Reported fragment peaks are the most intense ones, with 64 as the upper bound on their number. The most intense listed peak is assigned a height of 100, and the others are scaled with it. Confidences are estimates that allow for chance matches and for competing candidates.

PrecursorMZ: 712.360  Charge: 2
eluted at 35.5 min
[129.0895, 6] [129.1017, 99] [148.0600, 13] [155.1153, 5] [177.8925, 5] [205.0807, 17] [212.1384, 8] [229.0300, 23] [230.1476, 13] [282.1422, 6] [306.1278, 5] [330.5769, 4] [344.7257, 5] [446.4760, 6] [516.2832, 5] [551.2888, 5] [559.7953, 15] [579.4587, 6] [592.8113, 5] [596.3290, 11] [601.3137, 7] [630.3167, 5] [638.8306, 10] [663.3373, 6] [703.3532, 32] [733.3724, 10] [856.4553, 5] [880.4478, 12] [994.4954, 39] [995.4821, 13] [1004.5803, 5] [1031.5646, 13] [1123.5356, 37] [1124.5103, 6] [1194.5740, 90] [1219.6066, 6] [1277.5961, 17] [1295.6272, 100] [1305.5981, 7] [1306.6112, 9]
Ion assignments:
148.06	y1 +E
205.08	y2 +G
306.13	y3 +T
733.37	y7
880.45	y8 +F
994.50	y9 +N
1123.54	y10 +E
1194.57	y11 +A
1295.63	y12 +T
230.15	b2 +KT
1031.56	b9
516.28	b9^2+
559.80	b10^2+ +S
638.83	b12^2+ +TG
1277.60	y12-18
212.14	b2-18
551.29	b10-17^2+
601.31	b11-18^2+
630.32	b12-17^2+
703.35	precursor-18^2+
Possible peptides:
- KTAENFRALSTGE (prob. 99%)
Elemental formula: C60H98N18O22 | Cleavages seen: 10 of 12 | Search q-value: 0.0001 | Observed mass: 1422.705 Da | Order not fixed by the main ion series: R7-L9

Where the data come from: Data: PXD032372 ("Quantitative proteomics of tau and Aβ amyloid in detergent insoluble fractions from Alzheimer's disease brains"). The origin of the sample is Homo sapiens. Conditions of this sample: material: frontal cortex; clinical group: Alzheimer's disease. The digesting enzyme was Lys-N. Setup: Orbitrap Eclipse, HCD.